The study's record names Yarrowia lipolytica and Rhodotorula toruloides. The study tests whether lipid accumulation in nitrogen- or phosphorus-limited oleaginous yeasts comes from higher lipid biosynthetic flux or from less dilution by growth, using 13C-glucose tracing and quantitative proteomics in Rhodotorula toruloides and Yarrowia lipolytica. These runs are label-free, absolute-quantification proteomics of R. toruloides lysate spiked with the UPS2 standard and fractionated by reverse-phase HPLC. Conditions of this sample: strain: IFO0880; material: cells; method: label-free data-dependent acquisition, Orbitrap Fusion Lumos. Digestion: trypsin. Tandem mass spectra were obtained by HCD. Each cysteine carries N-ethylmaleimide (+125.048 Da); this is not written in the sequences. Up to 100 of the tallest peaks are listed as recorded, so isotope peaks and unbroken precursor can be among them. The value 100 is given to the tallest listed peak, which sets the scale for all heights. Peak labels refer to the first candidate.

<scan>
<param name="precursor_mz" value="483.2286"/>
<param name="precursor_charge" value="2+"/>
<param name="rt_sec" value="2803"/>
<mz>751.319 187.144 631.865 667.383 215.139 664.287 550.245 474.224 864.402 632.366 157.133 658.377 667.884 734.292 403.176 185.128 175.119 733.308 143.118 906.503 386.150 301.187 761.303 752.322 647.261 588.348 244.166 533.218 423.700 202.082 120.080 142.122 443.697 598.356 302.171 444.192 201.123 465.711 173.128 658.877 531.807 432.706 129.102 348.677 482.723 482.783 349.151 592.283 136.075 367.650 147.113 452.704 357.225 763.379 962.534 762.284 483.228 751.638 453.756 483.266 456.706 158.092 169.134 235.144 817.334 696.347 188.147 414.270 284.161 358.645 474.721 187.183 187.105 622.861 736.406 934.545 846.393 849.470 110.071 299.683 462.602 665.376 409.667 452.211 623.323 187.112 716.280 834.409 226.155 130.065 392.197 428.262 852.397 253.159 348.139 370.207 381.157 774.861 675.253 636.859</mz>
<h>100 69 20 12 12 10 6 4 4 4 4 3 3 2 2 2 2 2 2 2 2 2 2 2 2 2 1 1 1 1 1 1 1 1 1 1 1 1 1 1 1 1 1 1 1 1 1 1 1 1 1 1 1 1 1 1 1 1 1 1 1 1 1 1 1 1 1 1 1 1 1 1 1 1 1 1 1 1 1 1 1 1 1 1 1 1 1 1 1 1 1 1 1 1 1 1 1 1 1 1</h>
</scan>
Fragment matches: imm(F) 120.080, y1-NH3 158.092, internal-LS-CO 173.128, y1 175.119, a2 187.144, a2 M+1 188.147, internal-LS 201.123, internal-SN 202.082, b2 215.139, b3-H2O 284.161, b3 302.171, internal-SNF 349.151, y5-NH3++ 367.650, y2-NH3 386.150, y2 403.176, y6-H2O++ 423.700, y6++ 432.706, p-H2O++ 474.224, p++ 483.228, y3-NH3 533.218, y3 550.245, y4-NH3 647.261, y4 664.287, y5-H2O 733.308, y5-NH3 734.292, y5 751.319, y5 M+1 752.322, y6-H2O 846.393, y6 864.402
Best hit: TLSNFCR
Reliability: 0.99
Modified residues: only the fixed ones | Calculated monoisotopic mass: 964.4437 Da | Error: -1.0 ppm | Cleavages seen: 6 of 6 | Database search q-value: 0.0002 | Specificity: one end was not made by the enzyme | Order not fixed by the main ion series: none